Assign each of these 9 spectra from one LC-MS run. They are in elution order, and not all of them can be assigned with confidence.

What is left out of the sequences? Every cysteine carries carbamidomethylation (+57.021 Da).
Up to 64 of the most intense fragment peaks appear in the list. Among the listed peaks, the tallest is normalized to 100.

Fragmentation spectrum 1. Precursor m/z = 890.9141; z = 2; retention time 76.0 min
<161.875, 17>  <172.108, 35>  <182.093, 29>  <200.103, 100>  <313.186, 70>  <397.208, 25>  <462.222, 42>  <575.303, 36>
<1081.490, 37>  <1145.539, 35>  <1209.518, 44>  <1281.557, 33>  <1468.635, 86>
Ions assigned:
172.108 → a2
182.093 → b2-H2O
200.103 → b2
313.186 → b3
397.208 → b4-NH3
462.222 → y4
575.303 → y5
1209.518 → y12
1468.635 → y15
Putative peptide: QAITSAGAGCM[Oxidation]AALDAEK
Confidence in the match: fairly high
Monoisotopic mass: 1779.8131 Da | Precursor mass error: +0.3 ppm

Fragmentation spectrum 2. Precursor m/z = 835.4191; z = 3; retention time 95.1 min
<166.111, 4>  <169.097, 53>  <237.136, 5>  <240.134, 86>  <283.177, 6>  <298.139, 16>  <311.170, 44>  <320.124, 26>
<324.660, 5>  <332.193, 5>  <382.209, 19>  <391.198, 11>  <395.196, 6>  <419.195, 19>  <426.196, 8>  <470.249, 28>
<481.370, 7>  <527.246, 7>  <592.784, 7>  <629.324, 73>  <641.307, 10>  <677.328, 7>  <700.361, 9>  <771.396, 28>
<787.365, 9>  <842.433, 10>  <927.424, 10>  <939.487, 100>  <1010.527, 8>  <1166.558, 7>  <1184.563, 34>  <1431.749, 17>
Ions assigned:
169.097 → internal PA
240.134 → internal PAA
298.139 → internal PEA
311.170 → internal AAPA
320.124 → b3
332.193 → y3
382.209 → internal PAAAA
391.198 → a4
419.195 → b4
426.196 → internal PAEQ
470.249 → y10++
527.246 → internal PEAAGT
629.324 → y6
700.361 → y7
771.396 → y8
787.365 → b8
842.433 → y9
927.424 → b10-H2O
939.487 → y10
1010.527 → y11
1166.558 → b13-H2O
1184.563 → b13
Putative peptide: FGDVPEAAGTPAAPAAAAPAAAPAEQGK
Confidence in the match: fairly high
Monoisotopic mass: 2503.2343 Da | Precursor mass error: +0.5 ppm

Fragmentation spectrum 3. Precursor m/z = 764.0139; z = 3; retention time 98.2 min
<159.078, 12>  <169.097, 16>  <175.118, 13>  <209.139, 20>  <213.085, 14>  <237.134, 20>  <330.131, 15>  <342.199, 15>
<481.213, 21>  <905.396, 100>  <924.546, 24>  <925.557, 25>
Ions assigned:
175.118 → y1
905.396 → y8
Putative peptide: LDAADPNVGTGM[Oxidation]VGAPACGDVMR
Confidence in the match: low

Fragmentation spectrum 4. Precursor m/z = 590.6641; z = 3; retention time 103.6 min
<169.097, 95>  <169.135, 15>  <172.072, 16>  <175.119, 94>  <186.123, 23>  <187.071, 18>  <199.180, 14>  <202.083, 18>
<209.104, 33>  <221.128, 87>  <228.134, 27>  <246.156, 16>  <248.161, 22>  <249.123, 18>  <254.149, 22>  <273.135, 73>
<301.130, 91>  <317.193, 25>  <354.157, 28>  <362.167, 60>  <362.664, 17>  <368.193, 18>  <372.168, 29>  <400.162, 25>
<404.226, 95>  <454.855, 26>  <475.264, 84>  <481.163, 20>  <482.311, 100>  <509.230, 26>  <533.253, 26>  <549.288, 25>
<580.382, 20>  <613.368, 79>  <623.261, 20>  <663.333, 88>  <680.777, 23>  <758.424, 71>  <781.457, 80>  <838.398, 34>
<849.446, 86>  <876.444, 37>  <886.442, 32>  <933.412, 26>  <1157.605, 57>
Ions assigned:
172.072 → b2
248.161 → y2
368.193 → b4-H2O
549.288 → y5
613.368 → b6
663.333 → y6
781.457 → b8
876.444 → y8
Putative peptide: NGTLKVPAINVNDSVTK
Confidence in the match: fairly high
Monoisotopic mass: 1768.9683 Da | Precursor mass error: +1.2 ppm

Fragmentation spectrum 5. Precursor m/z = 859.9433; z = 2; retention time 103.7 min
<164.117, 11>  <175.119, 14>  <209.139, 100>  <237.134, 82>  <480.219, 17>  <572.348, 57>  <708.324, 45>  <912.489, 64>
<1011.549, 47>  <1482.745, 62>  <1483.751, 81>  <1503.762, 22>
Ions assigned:
175.119 → y1
209.139 → a2
237.134 → b2
480.219 → b5
572.348 → y6
708.324 → b7
912.489 → y10
1011.549 → y11
1482.745 → y16
1483.751 → y16 iso1
Putative peptide: HVGADLDVPAGDIGVGAR
Confidence in the match: fairly high
Monoisotopic mass: 1717.8747 Da | Precursor mass error: -1.6 ppm

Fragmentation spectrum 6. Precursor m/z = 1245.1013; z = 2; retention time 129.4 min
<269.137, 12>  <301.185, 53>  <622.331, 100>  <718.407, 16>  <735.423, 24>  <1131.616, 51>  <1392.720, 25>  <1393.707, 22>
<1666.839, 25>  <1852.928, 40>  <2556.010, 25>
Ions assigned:
301.185 → y3
622.331 → y6
735.423 → y7
1131.616 → y11
1392.720 → y13
Putative peptide: YSDNGTSVSSVNFPEVALPSHPGK
Confidence in the match: low

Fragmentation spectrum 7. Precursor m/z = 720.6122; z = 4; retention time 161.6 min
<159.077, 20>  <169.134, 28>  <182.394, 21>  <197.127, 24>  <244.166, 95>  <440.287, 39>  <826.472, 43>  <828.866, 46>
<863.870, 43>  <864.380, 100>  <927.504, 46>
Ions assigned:
159.077 → internal TG
169.134 → internal PV-CO
197.127 → internal PV
244.166 → y2
440.287 → y4
826.472 → y8
863.870 → b17++
927.504 → y9
Putative peptide: FPVDGEVLDGSSHADEALITGESLPVPK
Confidence in the match: low

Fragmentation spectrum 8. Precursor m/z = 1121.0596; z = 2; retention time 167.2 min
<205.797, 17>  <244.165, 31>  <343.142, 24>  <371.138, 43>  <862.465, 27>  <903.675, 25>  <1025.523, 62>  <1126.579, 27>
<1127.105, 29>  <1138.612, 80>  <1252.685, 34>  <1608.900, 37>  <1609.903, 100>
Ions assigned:
244.165 → y2
371.138 → b4-H2O
862.465 → y9
1025.523 → y10
1138.612 → y11
1608.900 → y15
Putative peptide: EMGAEDPLFILYTSGSTGKPK
Confidence in the match: fairly high
Monoisotopic mass: 2240.1035 Da | Precursor mass error: +0.5 ppm

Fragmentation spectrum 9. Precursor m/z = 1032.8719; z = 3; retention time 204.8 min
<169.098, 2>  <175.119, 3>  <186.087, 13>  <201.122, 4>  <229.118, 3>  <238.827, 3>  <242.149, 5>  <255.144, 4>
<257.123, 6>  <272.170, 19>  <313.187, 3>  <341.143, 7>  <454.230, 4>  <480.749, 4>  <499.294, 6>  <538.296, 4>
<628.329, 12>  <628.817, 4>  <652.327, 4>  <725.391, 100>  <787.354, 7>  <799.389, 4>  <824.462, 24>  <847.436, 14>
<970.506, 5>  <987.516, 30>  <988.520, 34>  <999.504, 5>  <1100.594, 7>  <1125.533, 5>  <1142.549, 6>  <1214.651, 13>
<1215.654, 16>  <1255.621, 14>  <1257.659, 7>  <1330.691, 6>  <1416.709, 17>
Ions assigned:
169.098 → internal AP
175.119 → y1
186.087 → b2
242.149 → internal LAG
255.144 → y2-NH3
257.123 → b3
272.170 → y2
313.187 → internal AGLA
341.143 → internal PEN
454.230 → internal PENL
499.294 → y4
538.296 → b6
725.391 → y6
824.462 → y7
970.506 → y8-NH3
987.516 → y8
988.520 → y8 iso1
1100.594 → y9
1125.533 → b11-NH3
1142.549 → b11
1214.651 → y11
1215.654 → y11 iso1
1255.621 → b12
1416.709 → y13
Putative peptide: GQAPALNFEDVLLAGLASDGGLYVPENLPR
Confidence in the match: fairly high
Monoisotopic mass: 3095.5928 Da | Precursor mass error: +0.4 ppm

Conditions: The origin of the sample is Pseudomonas aeruginosa PAO1. The sample: material: cells; medium: M9 minimal medium; time: 16 h (mid-log phase). Proteins were proteolysed with trypsin. Instrument used: Q Exactive.